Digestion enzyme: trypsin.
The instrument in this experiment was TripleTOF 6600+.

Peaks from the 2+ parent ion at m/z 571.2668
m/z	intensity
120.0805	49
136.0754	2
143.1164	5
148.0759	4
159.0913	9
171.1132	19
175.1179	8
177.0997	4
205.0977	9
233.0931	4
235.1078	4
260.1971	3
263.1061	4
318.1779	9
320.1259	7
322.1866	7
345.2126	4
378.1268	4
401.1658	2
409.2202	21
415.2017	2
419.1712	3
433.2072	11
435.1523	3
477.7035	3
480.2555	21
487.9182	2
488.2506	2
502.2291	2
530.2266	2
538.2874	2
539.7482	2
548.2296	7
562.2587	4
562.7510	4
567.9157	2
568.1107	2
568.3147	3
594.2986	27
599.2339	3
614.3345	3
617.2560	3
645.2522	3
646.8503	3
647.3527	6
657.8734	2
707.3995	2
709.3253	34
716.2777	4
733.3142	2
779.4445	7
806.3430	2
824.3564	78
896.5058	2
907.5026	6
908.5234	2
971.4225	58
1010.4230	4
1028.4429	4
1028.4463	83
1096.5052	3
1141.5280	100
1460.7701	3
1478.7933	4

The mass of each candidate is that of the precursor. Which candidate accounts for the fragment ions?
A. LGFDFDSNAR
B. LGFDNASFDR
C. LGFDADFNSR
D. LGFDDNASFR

D. The number of matched b and y ions is 9 for A, 8 for B, 8 for C and 14 for D.

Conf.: very high, 99%
Matched peaks: immonium F = 120.0805, a2 = 143.1164, b2 = 171.1132, y1 = 175.1179, int. GF = 205.0977, int. SF = 235.1078, b3 = 318.1779, int. GFD = 320.1259, y2 = 322.1866, int. FDD = 378.1268, y3 = 409.2202, b4-H2O = 415.2017, b4 = 433.2072, int. GFDD = 435.1523, y8-NH3^2 = 477.7035, y4 = 480.2555, b5-H2O = 530.2266, b5 = 548.2296, p-H2O^2 = 562.2587, p-NH3^2 = 562.7510, y5 = 594.2986, b6-NH3 = 645.2522, y6 = 709.3253, b7 = 733.3142, y7-H2O = 806.3430, y7 = 824.3564, y8 = 971.4225, y9-H2O = 1010.4230, y9 = 1028.4429, p = 1141.5280